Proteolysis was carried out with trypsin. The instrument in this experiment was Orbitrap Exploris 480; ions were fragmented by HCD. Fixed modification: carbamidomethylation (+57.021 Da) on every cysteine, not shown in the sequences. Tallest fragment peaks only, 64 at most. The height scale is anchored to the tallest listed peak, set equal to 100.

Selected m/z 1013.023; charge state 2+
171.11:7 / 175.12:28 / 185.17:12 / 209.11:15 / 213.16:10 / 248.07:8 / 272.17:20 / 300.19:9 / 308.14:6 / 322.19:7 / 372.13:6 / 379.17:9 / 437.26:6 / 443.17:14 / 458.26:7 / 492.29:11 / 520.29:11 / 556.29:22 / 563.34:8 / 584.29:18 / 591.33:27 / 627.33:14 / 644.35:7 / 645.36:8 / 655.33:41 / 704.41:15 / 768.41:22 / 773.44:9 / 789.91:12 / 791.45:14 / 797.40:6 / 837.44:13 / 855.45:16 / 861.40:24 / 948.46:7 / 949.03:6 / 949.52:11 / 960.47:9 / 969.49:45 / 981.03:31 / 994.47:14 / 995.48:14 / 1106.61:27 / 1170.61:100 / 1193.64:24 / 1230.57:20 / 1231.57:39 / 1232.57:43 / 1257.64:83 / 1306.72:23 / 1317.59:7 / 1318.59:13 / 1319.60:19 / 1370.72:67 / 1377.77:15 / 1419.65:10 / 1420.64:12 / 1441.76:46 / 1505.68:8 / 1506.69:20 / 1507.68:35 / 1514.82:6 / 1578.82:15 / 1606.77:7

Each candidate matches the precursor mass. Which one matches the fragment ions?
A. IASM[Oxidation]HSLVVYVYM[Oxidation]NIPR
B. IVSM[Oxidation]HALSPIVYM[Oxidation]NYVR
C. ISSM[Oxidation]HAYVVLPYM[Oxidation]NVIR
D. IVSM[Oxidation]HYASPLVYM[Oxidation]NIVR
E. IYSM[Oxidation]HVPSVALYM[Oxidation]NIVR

Answer: B

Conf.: almost certain, 99%
Marked peaks: y1 (175.12) | a2 (185.17) | int(HA) (209.11) | b2 (213.16) | b3 (300.19) | int(HAL) (322.19) | y3 (437.26) | int(SM[Oxidation]HA) (443.17) | b5-64 (520.29) | a5 (556.29) | b5 (584.29) | b6-64 (591.33) | a6 (627.33) | b6 (655.33) | b7-64 (704.41) | b7 (768.41) | y13^2+ (789.91) | b8-64 (791.45) | y6-64 (797.40) | b8-18 (837.44) | b8 (855.45) | y6 (861.40) | y7 (960.47) | precursor-64^2+ (981.03) | y9-64 (1106.61) | y9 (1170.61) | y10-64 (1193.64) | y10 (1257.64) | y11 (1370.72) | y12-64 (1377.77) | y12 (1441.76) | y13-64 (1514.82) | y13 (1578.82)
Probable co-eluting peptide: GLSCVSTSPGESCELWPR, 2+, precursor 1011.46. Ions: b2 (171.11) | y2 (272.17) | y3 (458.26) | y10 (1230.57) | y11 (1317.59) | y13 (1505.68)